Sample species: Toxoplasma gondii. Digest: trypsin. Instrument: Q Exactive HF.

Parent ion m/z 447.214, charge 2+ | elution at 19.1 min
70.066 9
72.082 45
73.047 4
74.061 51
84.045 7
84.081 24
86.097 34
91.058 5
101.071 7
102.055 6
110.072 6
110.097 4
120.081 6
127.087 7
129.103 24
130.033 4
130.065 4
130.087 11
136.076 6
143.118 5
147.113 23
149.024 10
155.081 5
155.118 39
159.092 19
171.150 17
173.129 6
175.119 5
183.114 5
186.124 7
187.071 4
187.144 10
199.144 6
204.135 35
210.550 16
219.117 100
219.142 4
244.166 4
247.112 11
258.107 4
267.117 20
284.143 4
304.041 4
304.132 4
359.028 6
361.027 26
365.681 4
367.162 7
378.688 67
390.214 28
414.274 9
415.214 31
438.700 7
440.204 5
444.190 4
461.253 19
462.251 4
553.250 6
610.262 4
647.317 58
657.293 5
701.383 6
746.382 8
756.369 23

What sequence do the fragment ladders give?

Precursor m/z 447.214, charge 2+, neutral mass 892.413 Da.

y-ion ladder, read starting at the C-terminus, from H2O plus a proton (19.018):
y1 147.113: +128.095 = K
y2 204.135: +57.022 = G
y3 390.214: +186.079 = W
y4 461.253: +71.039 = A
y 647.317: +186.064 = possibly W, or A + D, or E + G
y 746.382: +99.065 = V
Going from the last y ion to the whole peptide (MH+): 147.04 = M(+15.99)

b series, N-terminal residue first, counted from a proton (1.007):
b2 247.112: +246.105 = possibly M(+15.99) + V
b3 304.132: +57.020 = G

Across the two ladders, b 304.132 to the complement of y 461.253: 129.04 = E

M(ox)VGEAWGK, calculated mass 892.411 Da, is the peptide that was matched.

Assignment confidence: 0.99
Identified fragments:
Imm-V 72.082
Imm-E-H2O 84.045
Imm-K-NH3 84.081
Imm-E 102.055
y1-H2O+ 129.103
y1-NH3+ 130.087
y1+ 147.113
Imm-W 159.092
b2-CH4SO+ 183.114
y2-H2O+ 186.124
y2+ 204.135
a2+ 219.117
b2+ 247.112
int GEA 258.107
b3+ 304.132
y3+ 390.214
precursor-CH4SO++ 415.214
precursor-NH3++ 438.700
int GEAW 444.190
y4+ 461.253
y6+ 647.317
y7+ 746.382